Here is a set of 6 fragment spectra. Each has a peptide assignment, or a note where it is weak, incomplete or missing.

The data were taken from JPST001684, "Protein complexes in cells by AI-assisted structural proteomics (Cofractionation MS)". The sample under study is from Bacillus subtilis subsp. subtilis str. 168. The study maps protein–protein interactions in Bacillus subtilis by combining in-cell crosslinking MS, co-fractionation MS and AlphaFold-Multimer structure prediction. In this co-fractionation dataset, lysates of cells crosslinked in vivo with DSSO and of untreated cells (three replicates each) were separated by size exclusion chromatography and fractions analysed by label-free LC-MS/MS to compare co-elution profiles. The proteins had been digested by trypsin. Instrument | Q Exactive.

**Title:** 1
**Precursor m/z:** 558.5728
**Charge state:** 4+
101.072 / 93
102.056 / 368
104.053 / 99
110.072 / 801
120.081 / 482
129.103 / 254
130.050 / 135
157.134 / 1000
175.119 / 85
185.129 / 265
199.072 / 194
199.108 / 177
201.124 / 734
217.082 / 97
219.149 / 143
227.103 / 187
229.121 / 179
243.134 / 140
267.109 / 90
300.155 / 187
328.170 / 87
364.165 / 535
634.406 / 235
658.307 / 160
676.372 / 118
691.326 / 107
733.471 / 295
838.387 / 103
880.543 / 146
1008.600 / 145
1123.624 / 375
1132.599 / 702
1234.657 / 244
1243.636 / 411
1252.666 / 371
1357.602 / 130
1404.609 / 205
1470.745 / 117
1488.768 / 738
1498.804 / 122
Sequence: IPRPAVVFVEN(deam)GEAHLVVKR
Certainty: highly likely
Order taken from the database: I1-V6, G12-K19
Labelled peaks: imm. H 110.07 | imm. F 120.08 | y10 1123.62 | y11 1252.67 | imm. E 102.06 | b7 733.47 | y11-H2O 1234.66 | b6 634.41 | b8 880.54 | y9 1008.60 | y13 1498.80 | y12++ 676.37 | y1 175.12

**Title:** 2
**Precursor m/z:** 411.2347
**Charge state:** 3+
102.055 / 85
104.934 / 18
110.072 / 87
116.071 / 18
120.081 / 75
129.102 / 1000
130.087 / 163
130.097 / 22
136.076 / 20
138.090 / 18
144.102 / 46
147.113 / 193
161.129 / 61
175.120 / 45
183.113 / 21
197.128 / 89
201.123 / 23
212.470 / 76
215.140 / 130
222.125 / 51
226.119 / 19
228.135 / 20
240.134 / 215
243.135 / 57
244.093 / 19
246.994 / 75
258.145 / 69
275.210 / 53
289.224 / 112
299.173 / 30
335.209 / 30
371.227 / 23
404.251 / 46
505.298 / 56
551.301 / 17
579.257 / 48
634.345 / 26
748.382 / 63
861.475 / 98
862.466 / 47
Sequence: IEKLNETD(me)KK
Certainty: more likely than not
Alternatives: IEKLNETDK(me)K - less likely
Too few site-determining ions to place the modification firmly.
Labelled peaks, assuming the first: y1-H2O 129.10 | y1 147.11 | y1-NH3 130.09 | a2 215.14 | y7 861.48 | imm. E 102.06 | y6 748.38 | b2 243.14 | y4 505.30 | y2 275.21 | y3 404.25 | y5 634.35 | b3 371.23 | y9-NH3++ 551.30

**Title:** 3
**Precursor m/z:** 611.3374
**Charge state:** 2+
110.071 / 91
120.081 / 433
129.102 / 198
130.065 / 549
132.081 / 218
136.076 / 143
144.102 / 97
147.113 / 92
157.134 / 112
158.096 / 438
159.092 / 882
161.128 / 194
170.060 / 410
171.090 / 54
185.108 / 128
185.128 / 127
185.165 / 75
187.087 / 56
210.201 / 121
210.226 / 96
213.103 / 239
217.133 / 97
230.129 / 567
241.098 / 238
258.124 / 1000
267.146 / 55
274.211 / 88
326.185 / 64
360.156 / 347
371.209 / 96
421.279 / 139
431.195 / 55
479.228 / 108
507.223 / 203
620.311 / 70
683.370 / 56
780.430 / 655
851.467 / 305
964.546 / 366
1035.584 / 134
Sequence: unassigned

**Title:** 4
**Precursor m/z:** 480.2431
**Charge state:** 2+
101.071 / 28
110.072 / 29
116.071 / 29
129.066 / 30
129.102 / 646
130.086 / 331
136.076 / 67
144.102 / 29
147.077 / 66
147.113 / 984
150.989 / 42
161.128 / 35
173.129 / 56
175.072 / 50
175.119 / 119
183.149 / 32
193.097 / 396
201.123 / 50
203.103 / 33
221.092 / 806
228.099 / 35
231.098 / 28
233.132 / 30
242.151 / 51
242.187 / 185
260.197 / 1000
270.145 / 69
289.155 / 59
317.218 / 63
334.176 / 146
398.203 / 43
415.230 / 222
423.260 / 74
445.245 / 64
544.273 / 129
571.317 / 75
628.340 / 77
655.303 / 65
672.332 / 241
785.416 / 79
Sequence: SSIQEPE(me)R
Certainty: highly likely
Order taken from the database: P6-E7
Labelled peaks: y5 672.33 | y3 415.23 | y4 544.27 | y1 175.12 | y6 785.42 | b3-H2O 270.15 | a2 147.08 | y5-NH3 655.30 | b2 175.07 | b4-H2O 398.20 | imm. Q 101.07

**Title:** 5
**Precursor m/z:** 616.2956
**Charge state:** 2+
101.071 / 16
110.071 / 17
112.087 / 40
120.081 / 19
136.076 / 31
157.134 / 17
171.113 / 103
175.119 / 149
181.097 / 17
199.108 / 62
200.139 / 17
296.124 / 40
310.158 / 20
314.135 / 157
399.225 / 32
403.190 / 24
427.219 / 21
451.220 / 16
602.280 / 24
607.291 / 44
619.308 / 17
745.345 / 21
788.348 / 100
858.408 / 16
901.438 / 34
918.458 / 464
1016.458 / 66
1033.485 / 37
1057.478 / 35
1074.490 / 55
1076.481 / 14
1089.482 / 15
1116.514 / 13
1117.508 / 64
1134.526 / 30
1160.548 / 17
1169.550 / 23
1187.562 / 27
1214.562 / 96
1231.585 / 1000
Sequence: PTDLGENC[+71.0371]RR
Certainty: highly likely
Labelled peaks: prec 1231.59 | y7 918.46 | b3 314.14 | y1 175.12 | a2 171.11 | y6-NH3 788.35 | y8-NH3 1016.46 | y9-NH3 1117.51 | b2 199.11 | prec-H2O++ 607.29 | imm. R-NH3 112.09 | b3-H2O 296.12 | y8 1033.49 | b9 1057.48 | y7-NH3 901.44 | a4 399.23 | y9 1134.53 | y4-NH3 602.28 | y6++ 403.19 | b4 427.22 | b2-H2O 181.10 | y4 619.31 | y7-NH3++ 451.22 | y9-H2O 1116.51

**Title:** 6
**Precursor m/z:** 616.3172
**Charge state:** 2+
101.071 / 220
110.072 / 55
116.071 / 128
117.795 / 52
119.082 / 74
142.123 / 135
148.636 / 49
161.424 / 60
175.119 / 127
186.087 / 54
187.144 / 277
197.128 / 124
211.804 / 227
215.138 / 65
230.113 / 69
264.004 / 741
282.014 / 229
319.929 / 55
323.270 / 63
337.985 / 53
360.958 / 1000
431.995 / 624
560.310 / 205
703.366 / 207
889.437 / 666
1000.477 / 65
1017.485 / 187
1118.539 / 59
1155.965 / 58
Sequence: ITQGEE(me)GSQIR
Certainty: highly likely
Order taken from the database: G4-E5, G7-I10
Labelled peaks: y8 889.44 | a2 187.14 | imm. Q 101.07 | y6 703.37 | y5 560.31 | y9 1017.49 | y1 175.12 | b2-H2O 197.13 | b2 215.14 | y9-NH3 1000.48 | y10 1118.54